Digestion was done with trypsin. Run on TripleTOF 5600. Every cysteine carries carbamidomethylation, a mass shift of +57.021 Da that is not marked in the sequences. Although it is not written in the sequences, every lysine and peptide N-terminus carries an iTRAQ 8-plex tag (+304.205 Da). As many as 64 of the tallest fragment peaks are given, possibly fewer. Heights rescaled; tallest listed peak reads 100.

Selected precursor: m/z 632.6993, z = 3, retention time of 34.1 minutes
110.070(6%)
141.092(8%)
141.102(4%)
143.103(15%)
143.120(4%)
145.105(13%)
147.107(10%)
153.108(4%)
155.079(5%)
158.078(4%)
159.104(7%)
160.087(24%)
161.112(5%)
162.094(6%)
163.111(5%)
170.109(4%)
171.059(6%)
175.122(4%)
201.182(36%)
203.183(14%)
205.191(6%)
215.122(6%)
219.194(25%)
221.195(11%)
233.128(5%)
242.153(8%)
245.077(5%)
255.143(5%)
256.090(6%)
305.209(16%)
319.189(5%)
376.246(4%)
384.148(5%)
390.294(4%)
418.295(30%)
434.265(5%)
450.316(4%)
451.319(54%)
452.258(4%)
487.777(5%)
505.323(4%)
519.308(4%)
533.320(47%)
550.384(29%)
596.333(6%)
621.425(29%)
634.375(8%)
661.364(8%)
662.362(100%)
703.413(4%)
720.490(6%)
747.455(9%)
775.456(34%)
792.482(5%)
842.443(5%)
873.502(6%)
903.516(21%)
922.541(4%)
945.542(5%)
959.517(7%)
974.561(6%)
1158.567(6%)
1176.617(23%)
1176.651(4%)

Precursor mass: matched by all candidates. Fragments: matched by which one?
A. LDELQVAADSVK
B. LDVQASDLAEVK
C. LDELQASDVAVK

C = LDELQASDVAVK. The matched b and y ions number 7 for A, 4 for B and 12 for C.

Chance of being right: 99%
Fragment annotation: {"245.08": "internal DE", "390.29": "a1", "418.30": "b1", "451.32": "y1", "505.32": "a2", "533.32": "b2", "550.38": "y2", "621.43": "y3", "634.38": "a3", "662.36": "b3", "720.49": "y4", "747.46": "a4", "775.46": "b4", "903.52": "b5", "922.54": "y6", "974.56": "b6", "1176.62": "b8"}